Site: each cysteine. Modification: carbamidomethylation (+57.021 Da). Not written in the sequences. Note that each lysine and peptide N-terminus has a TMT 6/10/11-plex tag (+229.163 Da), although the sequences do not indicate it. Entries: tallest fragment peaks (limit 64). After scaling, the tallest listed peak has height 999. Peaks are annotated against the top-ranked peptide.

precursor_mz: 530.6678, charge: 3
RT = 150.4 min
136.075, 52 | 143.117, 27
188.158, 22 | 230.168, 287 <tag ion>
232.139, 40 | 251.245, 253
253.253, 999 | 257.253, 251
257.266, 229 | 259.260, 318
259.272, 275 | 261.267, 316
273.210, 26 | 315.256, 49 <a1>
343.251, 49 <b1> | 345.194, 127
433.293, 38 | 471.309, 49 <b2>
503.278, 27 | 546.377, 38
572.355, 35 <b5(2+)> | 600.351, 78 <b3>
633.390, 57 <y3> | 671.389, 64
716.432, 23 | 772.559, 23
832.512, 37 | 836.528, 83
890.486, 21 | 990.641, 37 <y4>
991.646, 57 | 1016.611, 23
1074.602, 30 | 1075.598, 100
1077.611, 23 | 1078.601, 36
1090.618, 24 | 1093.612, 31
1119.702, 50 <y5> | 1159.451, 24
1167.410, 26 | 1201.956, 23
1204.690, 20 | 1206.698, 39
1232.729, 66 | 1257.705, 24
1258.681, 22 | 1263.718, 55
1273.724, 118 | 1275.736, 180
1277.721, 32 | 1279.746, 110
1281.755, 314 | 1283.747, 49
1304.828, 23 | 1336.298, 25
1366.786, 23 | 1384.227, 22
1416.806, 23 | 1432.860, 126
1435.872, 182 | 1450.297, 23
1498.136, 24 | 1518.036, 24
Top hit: LQEKWAK (90%)
Molecular formula: C66[13C]12H127N14[15N]3O17
Mass error: -5.9 ppm
Cleavages seen: 5 of 6
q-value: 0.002
Observed mass: 1588.982 Da

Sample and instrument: The sample was taken from Mytilus galloprovincialis. Recorded for this sample: material: oocytes; multiplexed conditions: seawater control, DMSO 1.5 M, ethylene glycol 1.5 M, each cryoprotectant with flash freezing or monitored slow freezing; fraction: 7. Digestion of the proteins employed trypsin. The mass spectrometer was LTQ Orbitrap Elite.